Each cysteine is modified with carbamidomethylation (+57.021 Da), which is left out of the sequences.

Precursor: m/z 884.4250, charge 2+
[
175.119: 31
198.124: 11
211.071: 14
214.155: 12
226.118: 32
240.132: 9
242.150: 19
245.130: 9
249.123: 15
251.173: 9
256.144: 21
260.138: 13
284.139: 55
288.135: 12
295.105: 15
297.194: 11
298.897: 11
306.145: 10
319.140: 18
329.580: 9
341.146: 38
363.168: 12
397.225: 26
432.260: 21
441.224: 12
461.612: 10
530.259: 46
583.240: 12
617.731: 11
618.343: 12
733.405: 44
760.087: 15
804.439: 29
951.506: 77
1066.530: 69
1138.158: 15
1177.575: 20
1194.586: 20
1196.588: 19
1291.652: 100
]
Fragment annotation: 1291.652 y12 | 951.506 y9 | 1066.530 y10 | 733.405 y7 | 341.146 internal-PQD | 226.118 internal-PQ | 175.119 y1 | 804.439 y8 | 432.260 y4 | 1194.586 y11 | 1177.575 y11-NH3 | 319.140 internal-FGN | 249.123 internal-TF | 363.168 b4 | 288.135 b3-H2O | 198.124 internal-PQ-CO | 306.145 b3 | 245.130 internal-MI
Best hit: GTFGNPQDFAGMISAVR, very strong
Modified residues: none
Molecular formula: C77H118N22O24S
Calculated monoisotopic mass: 1766.8410 Da
Error: -3.1 ppm
Bond coverage: 10 of 16
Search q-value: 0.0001
From protein: Alpha-1,4 glucan phosphorylase (MMYC01_204642, A0A175W322)
Taxon: Madurella mycetomatis
Precursor neutral mass: 1766.835 Da
Order not fixed by the main ion series: G1-F3, G11-I13, S14-V16

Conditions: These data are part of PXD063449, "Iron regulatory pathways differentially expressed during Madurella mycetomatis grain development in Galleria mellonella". Organism: Madurella mycetomatis. The sample: strain: MM55; material: mycelia; treatment: iron limitation; time: 7 days; medium: iron-deplete yeast nitrogen base with glucose and glutamine, pH 6.5; extract: SDS lysate, FASP tryptic digest. For digestion, trypsin was used. Measured on Q Exactive (HCD).